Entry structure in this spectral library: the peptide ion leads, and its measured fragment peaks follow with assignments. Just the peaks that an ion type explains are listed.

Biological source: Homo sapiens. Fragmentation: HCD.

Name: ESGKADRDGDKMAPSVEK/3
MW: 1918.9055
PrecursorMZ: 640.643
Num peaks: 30
129.102 39 y1-H2O
130.086 11 y1-NH3
147.113 21 y1
186.124 7 int. GK
258.145 10 y2-H2O
276.156 11 y2
507.216 7 b10-H2O++
516.225 8 b10++
531.271 9 y10++
559.310 18 y5
568.617 6 y16+++
568.951 8 y16+++ isotope
571.264 7 b11-H2O++
597.628 19 y17+++
630.348 12 y6
634.639 100 precursor-H2O+++
672.304 8 b13-H2O++
681.308 7 b13++
724.351 5 y13++
759.864 19 y14++
761.384 12 y7
813.880 6 b16-H2O++
814.381 7 b16-NH3++
822.882 6 b16++
852.423 11 y16++
859.393 6 b8
878.404 7 b17-H2O++
887.408 9 b17++
889.490 8 y8
1013.423 4 b10-H2O
Posterior probability: 99%